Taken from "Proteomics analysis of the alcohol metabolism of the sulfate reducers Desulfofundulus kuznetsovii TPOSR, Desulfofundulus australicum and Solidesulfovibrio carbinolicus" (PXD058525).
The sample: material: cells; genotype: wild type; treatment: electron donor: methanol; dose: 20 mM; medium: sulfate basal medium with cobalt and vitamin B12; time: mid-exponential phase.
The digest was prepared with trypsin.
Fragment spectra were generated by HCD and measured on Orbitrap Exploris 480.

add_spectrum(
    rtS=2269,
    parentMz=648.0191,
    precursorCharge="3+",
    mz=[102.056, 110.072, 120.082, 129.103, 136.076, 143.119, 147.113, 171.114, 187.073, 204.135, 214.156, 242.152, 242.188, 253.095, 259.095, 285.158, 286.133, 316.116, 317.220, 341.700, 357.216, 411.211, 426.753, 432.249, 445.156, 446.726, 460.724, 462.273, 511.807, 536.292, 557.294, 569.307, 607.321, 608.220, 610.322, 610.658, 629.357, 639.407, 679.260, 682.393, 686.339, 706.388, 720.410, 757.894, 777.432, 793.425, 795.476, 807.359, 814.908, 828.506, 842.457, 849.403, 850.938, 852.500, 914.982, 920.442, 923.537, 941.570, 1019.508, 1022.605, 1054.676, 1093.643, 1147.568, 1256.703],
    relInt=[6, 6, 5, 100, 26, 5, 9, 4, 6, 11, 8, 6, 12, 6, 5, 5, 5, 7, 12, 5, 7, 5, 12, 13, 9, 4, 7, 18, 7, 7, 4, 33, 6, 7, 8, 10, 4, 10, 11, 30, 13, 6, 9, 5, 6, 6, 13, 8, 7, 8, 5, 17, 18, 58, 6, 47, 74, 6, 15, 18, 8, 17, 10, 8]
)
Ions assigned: y1 +K at 147.113 | y2 +G at 204.135 | y3 +L at 317.220 | y4 +D at 432.249 | y5 +H at 569.307 | y5++ at 285.158 | y6 +L at 682.393 | y6++ at 341.700 | y7 +L at 795.476 | y8 +G at 852.500 | y8++ at 426.753 | y9 +A at 923.537 | y9++ at 462.273 | y10 +V at 1022.605 | y10++ at 511.807 | y11 +A at 1093.643 | y12 +Y at 1256.703 | y14++ +EE at 757.894 | y15++ +A at 793.425 | y16++ +D at 850.938 | y17++ +K at 914.982 | y17+++ at 610.322 | b2 +LK at 242.188 | b3 +D at 357.216 | b5 +AE at 557.294 | b6 +E at 686.339 | b7 +Y at 849.403 | b8 +A at 920.442 | b8++ at 460.724 | b9 +V at 1019.508 | b11 +AG at 1147.568 | y1-H2O at 129.103 | internal AV-CO at 143.119 | internal AV at 171.114 | internal DA at 187.073 | internal AVA at 242.152 | internal HD at 253.095 | internal EE at 259.095 | internal DAE at 316.116 | internal DAEE at 445.156 | imm(E) at 102.056 | imm(H) at 110.072 | imm(Y) at 136.076 | y17+++ iso1 at 610.658
ID: LKDAEEYAVAGLLHDLGK
Estimated probability: 99%
Next best: nothing close
Modifications: none
Molecular formula: C87H140N22O28
Theoretical neutral mass: 1941.0207 Da
Backbone bonds with an ion: 17 of 17
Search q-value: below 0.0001
Protein match: HD family phosphohydrolase (C3Y92_04885, A0A4V0YQK4)
Neutral mass: 1941.035 Da
Order not shown by the fragments: none